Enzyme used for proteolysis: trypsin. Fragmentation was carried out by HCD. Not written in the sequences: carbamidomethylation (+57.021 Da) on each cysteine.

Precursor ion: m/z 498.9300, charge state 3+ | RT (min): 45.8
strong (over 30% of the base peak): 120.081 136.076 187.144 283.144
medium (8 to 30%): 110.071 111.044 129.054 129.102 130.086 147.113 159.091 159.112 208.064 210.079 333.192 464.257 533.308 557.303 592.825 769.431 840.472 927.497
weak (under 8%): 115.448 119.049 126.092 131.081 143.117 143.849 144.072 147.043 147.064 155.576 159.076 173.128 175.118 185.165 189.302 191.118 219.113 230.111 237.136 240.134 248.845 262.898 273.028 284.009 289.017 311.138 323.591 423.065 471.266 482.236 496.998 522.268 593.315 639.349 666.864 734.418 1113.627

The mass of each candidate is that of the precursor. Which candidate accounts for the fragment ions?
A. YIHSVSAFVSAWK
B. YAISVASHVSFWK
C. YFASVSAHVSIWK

The answer is C.

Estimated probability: 0.99
Peaks accounted for:
136.076: Y immonium
120.081: F immonium
283.144: a2
129.102: y1-H2O
592.825: y11^2+
110.071: H immonium
333.192: y2
130.086: y1-NH3
159.091: W immonium
147.113: y1
557.303: y10^2+
927.497: y8
533.308: y4
769.431: y6
464.257: y8^2+
840.472: y7
311.138: b2
159.076: internal-AS
191.118: internal-FA-CO
237.136: internal-HV
131.081: internal-AS-CO
219.113: internal-FA